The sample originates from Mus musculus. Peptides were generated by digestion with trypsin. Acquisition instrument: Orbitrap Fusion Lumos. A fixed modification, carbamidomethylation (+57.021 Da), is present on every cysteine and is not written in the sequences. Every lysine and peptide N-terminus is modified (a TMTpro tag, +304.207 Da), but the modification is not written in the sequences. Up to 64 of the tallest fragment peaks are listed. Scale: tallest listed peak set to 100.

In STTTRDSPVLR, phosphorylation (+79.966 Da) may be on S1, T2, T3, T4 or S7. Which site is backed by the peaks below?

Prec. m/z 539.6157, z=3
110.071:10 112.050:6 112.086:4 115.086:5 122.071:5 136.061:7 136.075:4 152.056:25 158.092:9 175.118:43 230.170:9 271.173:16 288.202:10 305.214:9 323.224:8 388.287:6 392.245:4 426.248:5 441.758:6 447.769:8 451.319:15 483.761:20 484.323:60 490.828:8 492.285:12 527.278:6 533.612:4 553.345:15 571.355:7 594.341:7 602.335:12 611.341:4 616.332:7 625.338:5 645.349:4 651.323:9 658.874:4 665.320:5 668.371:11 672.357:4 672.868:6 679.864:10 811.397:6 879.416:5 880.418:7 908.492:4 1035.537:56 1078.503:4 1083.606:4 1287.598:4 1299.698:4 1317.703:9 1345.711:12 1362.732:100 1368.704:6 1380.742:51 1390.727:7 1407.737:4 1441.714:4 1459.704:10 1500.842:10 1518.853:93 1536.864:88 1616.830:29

Localization to S7 is in line with b5++ at 426.248, b6++ at 483.761 and y5+ at 651.323; localization to T4 is not. The observation of b6++ at 483.761, b3+ at 594.341 and y5+ at 651.323 is consistent with S7 and inconsistent with T3. Compatible with b6++ at 483.761, b3+ at 594.341 and y5+ at 651.323: S7. Not compatible: T2. The modification resides on S7; written in full, STTTRDS[Phospho]PVLR.

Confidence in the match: 0.99
Annotated peaks: imm(R-NH3) 112.086, y1-NH3+ 158.092, y1+ 175.118, y2-NH3+ 271.173, y2+ 288.202, cleaved tag 305.214, b1+ 392.245, b5++ 426.248, b6++ 483.761, y4+ 484.323, parent-H2O+++ 533.612, y5-H3PO4+ 553.345, b3+ 594.341, b9-H3PO4++ 616.332, y5+ 651.323, b9++ 665.320, y6-H3PO4+ 668.371, b10-H3PO4++ 672.868, b7-H3PO4+ 1035.537, parent+ 1616.830